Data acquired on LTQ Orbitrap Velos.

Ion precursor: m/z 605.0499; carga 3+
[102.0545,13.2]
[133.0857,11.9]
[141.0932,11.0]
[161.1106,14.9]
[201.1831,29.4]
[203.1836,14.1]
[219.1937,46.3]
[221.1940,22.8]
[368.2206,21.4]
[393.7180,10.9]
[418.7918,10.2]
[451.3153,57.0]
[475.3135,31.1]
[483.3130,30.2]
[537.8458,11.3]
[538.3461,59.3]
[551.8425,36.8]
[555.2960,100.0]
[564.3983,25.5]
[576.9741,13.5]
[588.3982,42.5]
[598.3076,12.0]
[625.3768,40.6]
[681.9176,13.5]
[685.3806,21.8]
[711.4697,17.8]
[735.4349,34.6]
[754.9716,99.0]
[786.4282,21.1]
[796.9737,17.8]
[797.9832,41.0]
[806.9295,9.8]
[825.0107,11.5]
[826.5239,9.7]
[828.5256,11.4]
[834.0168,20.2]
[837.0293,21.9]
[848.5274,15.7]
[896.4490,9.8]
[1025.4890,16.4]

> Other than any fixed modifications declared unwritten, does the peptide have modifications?
Yes, the peptide has an iTRAQ 8-plex tag on the N-terminus, an iTRAQ 8-plex tag on K1 and an iTRAQ 8-plex tag on K7.

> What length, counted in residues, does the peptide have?
Residue count: 7.

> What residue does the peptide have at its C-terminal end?
K, that is, lysine.

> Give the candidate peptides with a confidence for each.
(+304.21)-K(+304.21)VEHFIK(+304.21)
Match confidence: almost certain

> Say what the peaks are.
102.0545 imm E, 418.7918 b2++, 451.3153 y1, 483.3130 b3++, 551.8425 b4++, 564.3983 y2, 625.3768 b5++, 681.9176 b6++, 711.4697 y3, 848.5274 y4